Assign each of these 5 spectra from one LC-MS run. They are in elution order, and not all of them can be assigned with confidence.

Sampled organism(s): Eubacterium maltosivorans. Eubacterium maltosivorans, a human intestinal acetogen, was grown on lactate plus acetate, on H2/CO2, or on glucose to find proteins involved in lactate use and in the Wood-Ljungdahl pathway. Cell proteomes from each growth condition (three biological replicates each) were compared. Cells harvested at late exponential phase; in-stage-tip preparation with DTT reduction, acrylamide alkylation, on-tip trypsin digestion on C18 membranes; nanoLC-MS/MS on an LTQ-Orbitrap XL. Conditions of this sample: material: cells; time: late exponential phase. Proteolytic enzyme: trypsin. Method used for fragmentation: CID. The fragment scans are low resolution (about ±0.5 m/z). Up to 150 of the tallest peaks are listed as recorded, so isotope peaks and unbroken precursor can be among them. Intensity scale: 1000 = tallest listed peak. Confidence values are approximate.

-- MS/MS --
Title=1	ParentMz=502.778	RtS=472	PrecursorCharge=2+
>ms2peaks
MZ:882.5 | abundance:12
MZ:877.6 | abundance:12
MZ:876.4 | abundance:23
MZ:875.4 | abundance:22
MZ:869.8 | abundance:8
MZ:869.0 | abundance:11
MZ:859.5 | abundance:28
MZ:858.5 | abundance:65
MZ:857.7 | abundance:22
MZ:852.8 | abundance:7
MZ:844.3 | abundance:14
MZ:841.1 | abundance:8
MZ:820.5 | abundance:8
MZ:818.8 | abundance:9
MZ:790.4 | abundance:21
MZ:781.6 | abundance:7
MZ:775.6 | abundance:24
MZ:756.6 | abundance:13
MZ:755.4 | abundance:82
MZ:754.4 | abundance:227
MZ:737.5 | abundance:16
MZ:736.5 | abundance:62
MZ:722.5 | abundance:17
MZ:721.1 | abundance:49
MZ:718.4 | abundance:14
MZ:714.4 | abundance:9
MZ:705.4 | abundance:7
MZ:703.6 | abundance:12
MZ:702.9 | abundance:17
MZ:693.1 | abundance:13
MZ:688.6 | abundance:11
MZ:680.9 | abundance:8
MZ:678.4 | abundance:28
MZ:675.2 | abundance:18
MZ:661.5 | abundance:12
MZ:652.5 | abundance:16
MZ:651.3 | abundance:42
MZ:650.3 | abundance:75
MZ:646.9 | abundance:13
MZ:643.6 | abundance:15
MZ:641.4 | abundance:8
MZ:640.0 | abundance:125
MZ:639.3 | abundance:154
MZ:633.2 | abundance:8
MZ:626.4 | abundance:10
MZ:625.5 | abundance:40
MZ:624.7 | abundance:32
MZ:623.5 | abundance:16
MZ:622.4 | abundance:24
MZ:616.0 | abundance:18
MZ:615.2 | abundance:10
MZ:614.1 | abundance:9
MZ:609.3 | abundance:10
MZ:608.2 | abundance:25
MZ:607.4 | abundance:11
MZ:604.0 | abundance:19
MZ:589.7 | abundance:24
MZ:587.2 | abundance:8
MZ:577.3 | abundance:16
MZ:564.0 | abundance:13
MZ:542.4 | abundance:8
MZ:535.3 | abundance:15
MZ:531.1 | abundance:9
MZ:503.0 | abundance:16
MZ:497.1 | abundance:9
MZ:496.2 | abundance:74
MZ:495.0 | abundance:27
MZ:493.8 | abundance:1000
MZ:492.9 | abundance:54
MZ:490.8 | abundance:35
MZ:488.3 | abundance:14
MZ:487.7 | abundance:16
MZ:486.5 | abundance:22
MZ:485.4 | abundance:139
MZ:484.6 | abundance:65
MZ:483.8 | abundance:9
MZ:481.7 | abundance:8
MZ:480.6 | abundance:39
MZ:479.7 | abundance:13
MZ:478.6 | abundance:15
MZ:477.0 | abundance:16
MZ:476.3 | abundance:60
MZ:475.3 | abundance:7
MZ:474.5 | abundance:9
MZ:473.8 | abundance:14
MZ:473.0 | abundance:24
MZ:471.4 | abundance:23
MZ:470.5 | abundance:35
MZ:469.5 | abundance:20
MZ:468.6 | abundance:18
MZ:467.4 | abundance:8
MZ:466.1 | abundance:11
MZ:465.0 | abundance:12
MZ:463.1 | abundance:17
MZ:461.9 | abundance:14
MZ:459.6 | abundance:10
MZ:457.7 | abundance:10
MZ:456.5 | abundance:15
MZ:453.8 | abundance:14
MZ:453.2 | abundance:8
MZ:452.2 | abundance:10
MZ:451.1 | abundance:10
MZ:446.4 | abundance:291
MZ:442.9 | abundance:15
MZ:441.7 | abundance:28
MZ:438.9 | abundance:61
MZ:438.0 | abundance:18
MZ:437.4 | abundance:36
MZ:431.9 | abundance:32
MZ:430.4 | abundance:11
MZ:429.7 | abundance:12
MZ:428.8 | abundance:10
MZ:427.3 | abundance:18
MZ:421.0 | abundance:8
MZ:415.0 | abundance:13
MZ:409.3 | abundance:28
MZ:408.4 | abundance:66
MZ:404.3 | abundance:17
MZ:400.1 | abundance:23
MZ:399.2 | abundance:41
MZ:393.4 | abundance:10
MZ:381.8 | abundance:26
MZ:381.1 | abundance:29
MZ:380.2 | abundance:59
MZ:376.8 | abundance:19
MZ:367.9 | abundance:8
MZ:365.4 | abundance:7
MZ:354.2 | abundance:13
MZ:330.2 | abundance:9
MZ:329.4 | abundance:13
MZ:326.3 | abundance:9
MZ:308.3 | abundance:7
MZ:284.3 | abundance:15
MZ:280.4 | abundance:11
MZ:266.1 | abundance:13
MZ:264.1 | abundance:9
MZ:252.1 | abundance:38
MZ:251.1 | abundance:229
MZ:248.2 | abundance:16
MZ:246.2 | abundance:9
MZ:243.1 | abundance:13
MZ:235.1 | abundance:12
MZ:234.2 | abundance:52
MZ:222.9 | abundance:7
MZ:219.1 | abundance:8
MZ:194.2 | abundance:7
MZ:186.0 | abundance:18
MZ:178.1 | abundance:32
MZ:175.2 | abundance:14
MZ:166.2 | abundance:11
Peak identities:
493.8	precursor-H2O²⁺
446.4	y7²⁺
251.1	b2
754.4	y6
755.4	y6+i
496.2	y4
858.5	b7
380.2	b3
859.5	b7+i
622.4	b5
497.1	y4+i
Assignment: LHEELVHK (confidence 95%)

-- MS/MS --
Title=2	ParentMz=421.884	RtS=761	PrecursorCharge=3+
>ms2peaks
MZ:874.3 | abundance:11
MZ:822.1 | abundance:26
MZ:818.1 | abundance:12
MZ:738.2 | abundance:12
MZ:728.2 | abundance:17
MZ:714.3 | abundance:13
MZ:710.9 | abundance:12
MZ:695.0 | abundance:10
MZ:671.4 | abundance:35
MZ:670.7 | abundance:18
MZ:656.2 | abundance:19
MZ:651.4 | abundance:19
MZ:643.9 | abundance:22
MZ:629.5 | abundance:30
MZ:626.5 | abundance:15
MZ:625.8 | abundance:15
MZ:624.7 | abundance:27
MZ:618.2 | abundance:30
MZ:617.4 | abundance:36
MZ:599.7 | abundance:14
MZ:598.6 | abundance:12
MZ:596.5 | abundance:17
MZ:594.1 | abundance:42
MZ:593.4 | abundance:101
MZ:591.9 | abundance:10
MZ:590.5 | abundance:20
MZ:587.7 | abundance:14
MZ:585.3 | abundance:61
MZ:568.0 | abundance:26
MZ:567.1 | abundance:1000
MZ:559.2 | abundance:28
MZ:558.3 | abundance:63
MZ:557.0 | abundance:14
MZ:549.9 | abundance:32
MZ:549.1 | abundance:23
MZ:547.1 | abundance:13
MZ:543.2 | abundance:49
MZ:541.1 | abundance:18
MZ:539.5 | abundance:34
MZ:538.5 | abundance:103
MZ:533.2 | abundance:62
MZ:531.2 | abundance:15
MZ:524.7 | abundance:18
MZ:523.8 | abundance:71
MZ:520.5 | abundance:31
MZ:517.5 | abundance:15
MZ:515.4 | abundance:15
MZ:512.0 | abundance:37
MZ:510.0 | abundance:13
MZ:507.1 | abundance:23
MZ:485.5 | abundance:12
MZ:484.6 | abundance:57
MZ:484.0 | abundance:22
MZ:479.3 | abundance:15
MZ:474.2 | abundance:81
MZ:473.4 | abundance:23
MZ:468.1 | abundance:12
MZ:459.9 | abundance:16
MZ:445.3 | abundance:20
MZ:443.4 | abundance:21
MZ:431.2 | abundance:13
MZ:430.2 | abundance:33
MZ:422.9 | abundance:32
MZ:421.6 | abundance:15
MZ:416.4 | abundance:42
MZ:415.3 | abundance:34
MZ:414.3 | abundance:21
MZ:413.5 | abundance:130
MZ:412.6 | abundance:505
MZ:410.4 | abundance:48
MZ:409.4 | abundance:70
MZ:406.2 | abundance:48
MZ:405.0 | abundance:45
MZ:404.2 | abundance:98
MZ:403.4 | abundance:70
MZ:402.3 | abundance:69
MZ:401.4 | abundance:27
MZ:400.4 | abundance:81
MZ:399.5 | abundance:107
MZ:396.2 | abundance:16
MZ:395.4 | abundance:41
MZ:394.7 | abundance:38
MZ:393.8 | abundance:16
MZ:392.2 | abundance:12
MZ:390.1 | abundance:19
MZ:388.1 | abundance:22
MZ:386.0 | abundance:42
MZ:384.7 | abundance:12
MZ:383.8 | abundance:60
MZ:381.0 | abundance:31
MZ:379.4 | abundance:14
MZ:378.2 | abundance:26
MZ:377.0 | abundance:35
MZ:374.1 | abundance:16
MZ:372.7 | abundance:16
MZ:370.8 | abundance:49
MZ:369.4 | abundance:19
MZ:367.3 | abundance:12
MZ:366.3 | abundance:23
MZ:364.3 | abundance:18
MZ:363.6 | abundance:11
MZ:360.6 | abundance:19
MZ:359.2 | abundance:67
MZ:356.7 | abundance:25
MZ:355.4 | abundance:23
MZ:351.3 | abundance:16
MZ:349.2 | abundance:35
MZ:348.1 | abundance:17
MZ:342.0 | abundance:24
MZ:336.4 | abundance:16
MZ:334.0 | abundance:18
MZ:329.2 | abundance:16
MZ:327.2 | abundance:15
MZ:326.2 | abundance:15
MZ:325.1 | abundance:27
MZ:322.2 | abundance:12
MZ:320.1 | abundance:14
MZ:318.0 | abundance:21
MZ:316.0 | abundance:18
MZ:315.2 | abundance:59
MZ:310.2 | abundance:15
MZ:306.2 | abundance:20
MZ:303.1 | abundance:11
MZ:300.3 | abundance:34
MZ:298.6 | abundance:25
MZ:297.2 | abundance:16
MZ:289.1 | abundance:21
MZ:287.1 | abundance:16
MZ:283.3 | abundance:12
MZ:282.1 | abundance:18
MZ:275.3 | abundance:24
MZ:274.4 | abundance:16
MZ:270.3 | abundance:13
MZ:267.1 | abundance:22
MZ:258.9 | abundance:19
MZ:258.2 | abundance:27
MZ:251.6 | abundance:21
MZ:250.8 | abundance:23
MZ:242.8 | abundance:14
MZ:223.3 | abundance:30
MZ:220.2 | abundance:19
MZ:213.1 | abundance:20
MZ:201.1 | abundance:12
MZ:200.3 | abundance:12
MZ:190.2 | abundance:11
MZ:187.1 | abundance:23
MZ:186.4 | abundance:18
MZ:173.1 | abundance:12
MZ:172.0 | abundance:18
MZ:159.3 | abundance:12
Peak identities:
567.1	y10²⁺
538.5	y9²⁺
474.2	y8²⁺
617.4	y5
289.1	y2
Assignment: MGEEVTTKVNR (confidence 70%)

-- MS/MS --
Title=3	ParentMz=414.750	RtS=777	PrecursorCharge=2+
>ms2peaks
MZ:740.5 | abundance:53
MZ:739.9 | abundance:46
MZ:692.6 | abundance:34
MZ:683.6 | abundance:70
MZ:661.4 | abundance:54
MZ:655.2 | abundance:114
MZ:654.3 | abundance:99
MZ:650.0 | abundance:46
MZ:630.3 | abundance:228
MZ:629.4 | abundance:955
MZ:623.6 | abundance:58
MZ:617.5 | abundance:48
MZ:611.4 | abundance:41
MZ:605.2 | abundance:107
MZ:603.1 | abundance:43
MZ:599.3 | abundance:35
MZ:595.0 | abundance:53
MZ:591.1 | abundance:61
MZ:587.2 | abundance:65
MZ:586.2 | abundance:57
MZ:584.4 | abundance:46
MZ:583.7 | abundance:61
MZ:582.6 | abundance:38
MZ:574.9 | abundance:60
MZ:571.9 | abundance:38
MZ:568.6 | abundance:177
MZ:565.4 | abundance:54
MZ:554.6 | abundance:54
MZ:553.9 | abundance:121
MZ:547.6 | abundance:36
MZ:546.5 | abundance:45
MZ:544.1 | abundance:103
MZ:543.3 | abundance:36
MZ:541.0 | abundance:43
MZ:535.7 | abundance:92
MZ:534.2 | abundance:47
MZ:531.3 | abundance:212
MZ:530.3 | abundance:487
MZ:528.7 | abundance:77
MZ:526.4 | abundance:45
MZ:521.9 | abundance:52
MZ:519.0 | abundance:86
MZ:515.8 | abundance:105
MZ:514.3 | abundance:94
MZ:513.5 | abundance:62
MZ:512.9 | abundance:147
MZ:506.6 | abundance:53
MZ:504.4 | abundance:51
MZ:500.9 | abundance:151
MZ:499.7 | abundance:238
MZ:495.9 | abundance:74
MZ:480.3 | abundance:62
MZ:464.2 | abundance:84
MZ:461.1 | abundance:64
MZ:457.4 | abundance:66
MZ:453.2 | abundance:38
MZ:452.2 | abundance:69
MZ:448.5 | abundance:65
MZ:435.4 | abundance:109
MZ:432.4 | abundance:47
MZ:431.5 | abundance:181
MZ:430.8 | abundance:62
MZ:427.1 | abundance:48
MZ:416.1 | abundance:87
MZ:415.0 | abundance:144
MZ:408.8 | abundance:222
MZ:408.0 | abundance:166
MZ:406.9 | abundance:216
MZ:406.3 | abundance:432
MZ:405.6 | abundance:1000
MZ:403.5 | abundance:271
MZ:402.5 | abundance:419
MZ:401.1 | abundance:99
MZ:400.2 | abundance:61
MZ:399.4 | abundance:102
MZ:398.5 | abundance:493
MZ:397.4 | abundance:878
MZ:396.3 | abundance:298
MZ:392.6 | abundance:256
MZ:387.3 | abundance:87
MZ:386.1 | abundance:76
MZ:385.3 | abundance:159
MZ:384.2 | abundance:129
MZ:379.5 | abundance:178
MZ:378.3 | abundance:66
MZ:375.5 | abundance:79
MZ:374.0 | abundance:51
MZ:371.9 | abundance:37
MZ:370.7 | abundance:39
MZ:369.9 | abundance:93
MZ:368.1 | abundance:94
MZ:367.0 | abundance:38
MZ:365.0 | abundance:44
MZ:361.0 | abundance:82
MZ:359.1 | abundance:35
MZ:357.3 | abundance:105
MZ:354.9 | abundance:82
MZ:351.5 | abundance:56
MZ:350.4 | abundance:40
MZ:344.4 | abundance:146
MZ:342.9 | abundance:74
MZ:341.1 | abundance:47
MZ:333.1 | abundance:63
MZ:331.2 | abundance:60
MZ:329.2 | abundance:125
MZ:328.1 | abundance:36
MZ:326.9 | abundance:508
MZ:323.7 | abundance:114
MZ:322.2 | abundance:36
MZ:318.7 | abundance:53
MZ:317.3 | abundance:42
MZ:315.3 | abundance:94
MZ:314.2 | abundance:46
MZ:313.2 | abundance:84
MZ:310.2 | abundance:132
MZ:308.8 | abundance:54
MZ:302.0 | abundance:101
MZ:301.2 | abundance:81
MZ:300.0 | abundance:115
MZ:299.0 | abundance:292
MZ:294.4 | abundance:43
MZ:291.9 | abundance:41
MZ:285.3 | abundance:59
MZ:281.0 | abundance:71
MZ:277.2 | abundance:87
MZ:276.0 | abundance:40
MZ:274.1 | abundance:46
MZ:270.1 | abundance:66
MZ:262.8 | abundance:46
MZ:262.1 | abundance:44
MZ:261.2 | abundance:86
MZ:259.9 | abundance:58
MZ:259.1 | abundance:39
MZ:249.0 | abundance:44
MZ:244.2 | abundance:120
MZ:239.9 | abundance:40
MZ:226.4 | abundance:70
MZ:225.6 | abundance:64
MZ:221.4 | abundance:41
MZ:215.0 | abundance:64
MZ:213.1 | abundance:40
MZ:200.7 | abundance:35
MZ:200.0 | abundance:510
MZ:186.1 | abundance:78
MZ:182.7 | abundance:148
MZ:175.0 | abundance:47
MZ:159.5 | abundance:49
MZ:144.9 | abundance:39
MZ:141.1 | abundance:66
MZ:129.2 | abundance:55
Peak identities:
405.6	precursor-H2O²⁺
629.4	y6
200.0	b2
530.3	y5
299.0	b3
630.3	y6+i
531.3	y5+i
315.3	y6²⁺
261.2	y2
Assignment: AQVVGINK (confidence 55%)

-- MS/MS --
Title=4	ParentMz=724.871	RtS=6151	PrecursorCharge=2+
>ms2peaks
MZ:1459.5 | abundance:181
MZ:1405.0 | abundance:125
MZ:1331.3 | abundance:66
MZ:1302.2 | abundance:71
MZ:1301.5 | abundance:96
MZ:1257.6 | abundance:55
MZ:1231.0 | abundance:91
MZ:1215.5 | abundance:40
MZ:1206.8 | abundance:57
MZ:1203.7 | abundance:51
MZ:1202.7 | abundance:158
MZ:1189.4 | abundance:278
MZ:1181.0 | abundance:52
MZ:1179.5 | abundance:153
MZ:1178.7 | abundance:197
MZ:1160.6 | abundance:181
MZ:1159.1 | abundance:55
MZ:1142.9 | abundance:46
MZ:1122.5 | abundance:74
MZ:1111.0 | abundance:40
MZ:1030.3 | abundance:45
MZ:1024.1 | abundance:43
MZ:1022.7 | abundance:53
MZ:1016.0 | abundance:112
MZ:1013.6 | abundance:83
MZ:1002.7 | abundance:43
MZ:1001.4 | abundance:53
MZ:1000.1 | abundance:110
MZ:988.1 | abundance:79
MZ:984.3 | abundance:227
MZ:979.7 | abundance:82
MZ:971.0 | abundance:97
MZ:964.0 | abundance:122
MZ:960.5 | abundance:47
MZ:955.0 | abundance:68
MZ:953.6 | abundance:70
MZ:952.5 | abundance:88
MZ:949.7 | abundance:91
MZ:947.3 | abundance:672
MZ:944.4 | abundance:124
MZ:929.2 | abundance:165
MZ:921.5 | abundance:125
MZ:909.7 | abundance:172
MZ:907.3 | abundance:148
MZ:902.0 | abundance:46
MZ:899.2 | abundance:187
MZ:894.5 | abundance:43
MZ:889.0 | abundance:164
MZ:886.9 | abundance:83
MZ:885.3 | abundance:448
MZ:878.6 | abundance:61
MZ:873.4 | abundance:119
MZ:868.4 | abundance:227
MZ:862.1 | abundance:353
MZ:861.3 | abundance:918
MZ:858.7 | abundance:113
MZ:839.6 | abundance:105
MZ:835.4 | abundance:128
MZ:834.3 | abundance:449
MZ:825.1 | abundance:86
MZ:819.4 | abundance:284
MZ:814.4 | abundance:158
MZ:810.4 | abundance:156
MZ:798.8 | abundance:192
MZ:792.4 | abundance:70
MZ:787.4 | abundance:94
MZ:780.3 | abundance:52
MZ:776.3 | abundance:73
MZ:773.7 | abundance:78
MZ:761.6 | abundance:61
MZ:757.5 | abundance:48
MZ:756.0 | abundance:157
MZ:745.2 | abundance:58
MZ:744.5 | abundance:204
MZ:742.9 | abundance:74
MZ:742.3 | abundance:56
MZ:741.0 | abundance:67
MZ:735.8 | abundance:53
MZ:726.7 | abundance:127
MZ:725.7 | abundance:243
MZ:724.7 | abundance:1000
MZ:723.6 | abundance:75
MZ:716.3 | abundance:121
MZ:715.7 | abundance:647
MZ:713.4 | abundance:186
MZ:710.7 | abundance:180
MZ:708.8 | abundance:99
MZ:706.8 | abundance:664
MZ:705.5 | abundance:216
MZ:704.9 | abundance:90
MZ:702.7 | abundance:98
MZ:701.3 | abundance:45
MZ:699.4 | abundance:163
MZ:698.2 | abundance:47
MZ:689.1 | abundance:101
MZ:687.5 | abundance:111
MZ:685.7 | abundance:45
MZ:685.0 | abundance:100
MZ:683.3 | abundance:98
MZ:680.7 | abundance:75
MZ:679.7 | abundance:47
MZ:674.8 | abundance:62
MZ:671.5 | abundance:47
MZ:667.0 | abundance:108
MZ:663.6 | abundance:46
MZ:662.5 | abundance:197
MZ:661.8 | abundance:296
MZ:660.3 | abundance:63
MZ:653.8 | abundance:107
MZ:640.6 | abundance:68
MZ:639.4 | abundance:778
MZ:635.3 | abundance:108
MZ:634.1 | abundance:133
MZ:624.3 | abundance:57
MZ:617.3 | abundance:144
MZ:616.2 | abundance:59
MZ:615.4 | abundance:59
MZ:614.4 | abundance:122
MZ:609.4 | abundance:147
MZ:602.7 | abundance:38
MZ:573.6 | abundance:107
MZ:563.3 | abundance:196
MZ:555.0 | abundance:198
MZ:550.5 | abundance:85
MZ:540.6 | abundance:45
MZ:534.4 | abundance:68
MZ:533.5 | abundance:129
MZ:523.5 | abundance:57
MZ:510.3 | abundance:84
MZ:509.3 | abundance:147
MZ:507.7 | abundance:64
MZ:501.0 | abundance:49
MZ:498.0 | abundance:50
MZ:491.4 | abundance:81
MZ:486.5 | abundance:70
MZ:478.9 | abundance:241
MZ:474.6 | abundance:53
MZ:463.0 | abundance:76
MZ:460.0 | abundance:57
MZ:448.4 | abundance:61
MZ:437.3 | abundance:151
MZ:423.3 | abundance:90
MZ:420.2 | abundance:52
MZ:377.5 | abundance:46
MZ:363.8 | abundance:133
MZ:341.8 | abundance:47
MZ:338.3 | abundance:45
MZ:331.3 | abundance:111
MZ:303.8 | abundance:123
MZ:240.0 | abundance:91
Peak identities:
639.4	y12²⁺
947.3	y9
715.7	precursor-H2O²⁺
834.3	y8
885.3	b9
705.5	y7
563.3	y5
1202.7	b12
814.4	b8
617.3	y6-NH3
634.1	y6
835.4	y8+i
614.4	b6
1301.5	b13
448.4	y4
615.4	b6+i
1203.7	b12+i
Assignment: GLVGC(+71.04)IEAADAMVK picked at isotope +1 (confidence 90%)

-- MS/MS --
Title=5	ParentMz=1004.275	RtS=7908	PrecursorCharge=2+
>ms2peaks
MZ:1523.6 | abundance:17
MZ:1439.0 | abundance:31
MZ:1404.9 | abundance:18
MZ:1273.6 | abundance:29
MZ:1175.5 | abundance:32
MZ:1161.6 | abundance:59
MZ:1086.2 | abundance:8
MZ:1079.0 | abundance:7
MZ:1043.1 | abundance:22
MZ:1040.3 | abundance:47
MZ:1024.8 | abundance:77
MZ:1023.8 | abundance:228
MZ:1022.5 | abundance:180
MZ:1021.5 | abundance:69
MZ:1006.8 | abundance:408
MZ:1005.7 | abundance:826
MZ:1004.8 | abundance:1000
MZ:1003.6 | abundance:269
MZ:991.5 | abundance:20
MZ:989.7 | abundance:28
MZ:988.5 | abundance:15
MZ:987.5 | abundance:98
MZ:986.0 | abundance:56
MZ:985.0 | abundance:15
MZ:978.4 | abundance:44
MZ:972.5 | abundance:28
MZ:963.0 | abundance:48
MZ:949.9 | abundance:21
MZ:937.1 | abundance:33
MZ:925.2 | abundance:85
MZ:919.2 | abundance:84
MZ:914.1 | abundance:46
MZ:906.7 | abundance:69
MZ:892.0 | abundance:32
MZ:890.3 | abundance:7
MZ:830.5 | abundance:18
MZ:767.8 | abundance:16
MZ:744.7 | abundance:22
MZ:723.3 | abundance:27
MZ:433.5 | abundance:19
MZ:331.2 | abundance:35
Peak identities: none made
Assignment: unknown